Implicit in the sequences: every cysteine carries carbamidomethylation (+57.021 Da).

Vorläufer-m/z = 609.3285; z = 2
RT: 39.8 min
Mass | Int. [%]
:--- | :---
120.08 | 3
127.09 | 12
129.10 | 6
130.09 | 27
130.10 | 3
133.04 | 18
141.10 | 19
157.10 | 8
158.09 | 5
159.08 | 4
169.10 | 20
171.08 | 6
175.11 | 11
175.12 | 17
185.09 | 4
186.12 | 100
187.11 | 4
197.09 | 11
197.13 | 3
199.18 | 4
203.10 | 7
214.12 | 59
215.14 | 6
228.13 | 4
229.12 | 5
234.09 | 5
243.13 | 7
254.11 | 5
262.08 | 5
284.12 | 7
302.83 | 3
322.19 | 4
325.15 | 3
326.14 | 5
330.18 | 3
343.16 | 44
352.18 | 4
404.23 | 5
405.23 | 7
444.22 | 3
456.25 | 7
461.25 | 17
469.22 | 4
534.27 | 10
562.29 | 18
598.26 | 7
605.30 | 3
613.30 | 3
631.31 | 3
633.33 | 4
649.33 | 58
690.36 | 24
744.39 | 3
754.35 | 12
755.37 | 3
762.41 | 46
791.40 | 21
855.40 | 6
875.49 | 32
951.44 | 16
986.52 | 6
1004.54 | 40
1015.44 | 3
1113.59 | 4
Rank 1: NVELLSTGGTAR
Chance of being right: 99%
Alternatives: nothing close
Mods: none; Chemical formula: C50H88N16O19; Mass error: +1.1 ppm; Intensity explained: 59%; Bonds covered: 7 of 11; Species: Proteus mirabilis; Neutral mass: 1216.642 Da
Annotation:
158.09 y1-NH3
159.08 internal TG
186.12 a2
197.09 b2-NH3
214.12 b2
215.14 internal EL-CO
229.12 internal VE
243.13 internal EL
325.15 b3-H2O
326.14 b3-NH3
330.18 y3-NH3
343.16 b3
404.23 y4
444.22 y5-NH3
456.25 b4
461.25 y5
562.29 y6
631.31 y7-H2O
649.33 y7
744.39 y8-H2O
762.41 y8
875.49 y9
986.52 y10-H2O
1004.54 y10
Another precursor seems to contribute: TTCTGVEM[Oxidation]FR (2+), giving b2 203.10, y2 322.19, y3 469.22, y4 598.26, y6 754.35, y7 855.40

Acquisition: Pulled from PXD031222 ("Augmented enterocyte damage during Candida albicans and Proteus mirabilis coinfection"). Organisms in this study: Candida albicans and Proteus mirabilis HI4320. Conditions of this sample: strain: HI4320; medium: KBM cell culture medium; treatment: none (unconditioned medium); time: 5 h. For digestion, trypsin was used. The data come from Q Exactive HF.